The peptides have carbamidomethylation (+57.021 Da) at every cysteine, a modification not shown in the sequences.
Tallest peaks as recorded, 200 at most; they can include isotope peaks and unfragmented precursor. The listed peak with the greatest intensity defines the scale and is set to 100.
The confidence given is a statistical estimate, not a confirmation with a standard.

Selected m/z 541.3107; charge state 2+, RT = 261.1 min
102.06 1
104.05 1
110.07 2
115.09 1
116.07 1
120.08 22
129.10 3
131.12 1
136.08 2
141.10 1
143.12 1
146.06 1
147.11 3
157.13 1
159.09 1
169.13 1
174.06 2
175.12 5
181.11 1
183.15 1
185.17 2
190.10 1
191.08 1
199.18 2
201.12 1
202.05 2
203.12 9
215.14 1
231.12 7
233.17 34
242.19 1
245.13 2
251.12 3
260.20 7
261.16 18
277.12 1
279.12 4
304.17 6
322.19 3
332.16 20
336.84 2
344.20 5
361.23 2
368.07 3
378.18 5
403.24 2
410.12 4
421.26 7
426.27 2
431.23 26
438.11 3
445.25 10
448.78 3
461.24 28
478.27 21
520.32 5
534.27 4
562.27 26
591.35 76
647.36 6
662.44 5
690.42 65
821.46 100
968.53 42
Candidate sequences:
1) LFMVLW(diox)LK [90%]
Elemental formula: C54H84N10O11S | Matched intensity: 87% | Bond coverage: 7 of 7 | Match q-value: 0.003 | Protein match: Chloride intracellular channel protein 1 (CLIC1, O00299) | Protein's organism: Homo sapiens | Observed mass: 1080.607 Da | Order not fixed by the main ion series: none
Ion assignments:
104.05	immonium M
120.08	immonium F
129.10	y(1)-H2O
147.11	y(1)
159.09	immonium W
203.12	internal-MV-CO
231.12	internal-MV
233.17	a(2)
242.19	y(2)-H2O
251.12	internal-FM-CO
260.20	y(2)
261.16	b(2)
279.12	internal-FM
304.17	internal-LW(diox)-CO
332.16	internal-LW(diox)
344.20	internal-MVL
378.18	internal-FMV
431.23	internal-VLW(diox)
445.25	internal-LW(diox)L
461.24	y(3)-NH3
478.27	y(3)
562.27	internal-MVLW(diox)
591.35	y(4)
690.42	y(5)
821.46	y(6)
968.53	y(7)

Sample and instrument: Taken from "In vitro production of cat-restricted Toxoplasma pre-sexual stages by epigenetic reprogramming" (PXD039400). Species listed for the study: Homo sapiens and Toxoplasma gondii RH. Sample details: strain: RH AP2XII-1 mAID / AP2XI-2 mAID; material: infected human foreskin fibroblast cells; genotype: AP2XII-1 and AP2XI-2 conditional double knockdown (auxin-inducible degron); treatment: indole-3-acetic acid (AP2 depletion); time: 48 h; medium: DMEM with 10% fetal bovine serum. Proteolysis: trypsin. Spectrometer: Q Exactive HF.